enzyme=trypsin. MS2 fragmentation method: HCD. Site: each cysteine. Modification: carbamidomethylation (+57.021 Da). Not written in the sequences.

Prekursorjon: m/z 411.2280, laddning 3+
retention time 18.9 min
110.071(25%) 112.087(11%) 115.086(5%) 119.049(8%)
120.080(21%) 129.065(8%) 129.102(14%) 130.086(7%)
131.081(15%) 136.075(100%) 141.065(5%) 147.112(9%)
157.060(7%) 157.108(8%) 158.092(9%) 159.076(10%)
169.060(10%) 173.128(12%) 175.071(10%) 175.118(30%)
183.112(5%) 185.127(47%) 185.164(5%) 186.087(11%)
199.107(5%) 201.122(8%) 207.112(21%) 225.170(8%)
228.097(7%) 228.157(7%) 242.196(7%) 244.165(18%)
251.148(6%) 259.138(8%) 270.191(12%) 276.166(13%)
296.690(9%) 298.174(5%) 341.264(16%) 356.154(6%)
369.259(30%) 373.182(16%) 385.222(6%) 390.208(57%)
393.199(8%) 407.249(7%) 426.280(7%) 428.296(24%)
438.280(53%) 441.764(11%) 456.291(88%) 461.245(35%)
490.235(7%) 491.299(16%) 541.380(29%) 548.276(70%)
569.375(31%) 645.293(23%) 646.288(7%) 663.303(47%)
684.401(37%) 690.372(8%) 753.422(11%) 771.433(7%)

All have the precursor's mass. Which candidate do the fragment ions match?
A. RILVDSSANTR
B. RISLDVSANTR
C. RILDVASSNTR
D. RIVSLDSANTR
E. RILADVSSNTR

D
Matched b and y fragment ions: 8 for A, 8 for B, 4 for C, 12 for D and 4 for E.

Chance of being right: 99%
Annotation:
ion	m/z
imm. R-NH3	112.087
internal-SA-CO	131.081
internal-SA-H2O	141.065
y1-H2O	157.108
y1-NH3	158.092
internal-SA	159.076
internal-SL-CO	173.128
y1	175.118
internal-SL-H2O	183.112
internal-AN	186.087
internal-SL	201.122
a2	242.196
y2-NH3	259.138
b2	270.191
y2	276.166
a3	341.264
b3	369.259
y3-NH3	373.182
y3	390.208
a4	428.296
b4-H2O	438.280
b4	456.291
y4	461.245
a5	541.380
y5	548.276
b5	569.375
y6-H2O	645.293
y6	663.303
b6	684.401
b7-H2O	753.422
b7	771.433